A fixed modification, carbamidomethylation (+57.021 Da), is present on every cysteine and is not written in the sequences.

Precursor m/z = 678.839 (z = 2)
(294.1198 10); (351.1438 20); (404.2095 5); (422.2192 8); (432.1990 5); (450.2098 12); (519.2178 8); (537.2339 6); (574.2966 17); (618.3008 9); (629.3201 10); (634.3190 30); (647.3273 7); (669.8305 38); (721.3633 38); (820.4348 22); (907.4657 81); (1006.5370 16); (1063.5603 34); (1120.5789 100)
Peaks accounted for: y6 at 574.30, y7 +F at 721.36, y8 +V at 820.43, y9 +S at 907.47, y10 +V at 1006.54, y11 +G at 1063.56, y12 +G at 1120.58, y13^2+ +H at 629.32, b3 +[+27.9949]-AHG at 294.12, b4 +G at 351.14, b5 +V at 450.21, b6 +S at 537.23, b5-18 at 432.20, b7-18 at 618.30, a5 at 422.22, p-18^2+ at 669.83
Best candidate: [+27.9949]-AHGGVSVFGGVGER
Reliability: fairly high, 90%
Mods: formylation on the N-terminus; Intensity explained: 90%; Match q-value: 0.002; Species: Arabidopsis thaliana; Observed mass: 1355.663 Da

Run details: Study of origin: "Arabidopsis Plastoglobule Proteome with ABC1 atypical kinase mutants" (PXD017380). Sample organism: Arabidopsis thaliana. The sample: strain: Col-0; time: 2.5 weeks growth; medium: soil, 16 hour photoperiod. Enzyme used for proteolysis: trypsin. The instrument in this experiment was Q Exactive.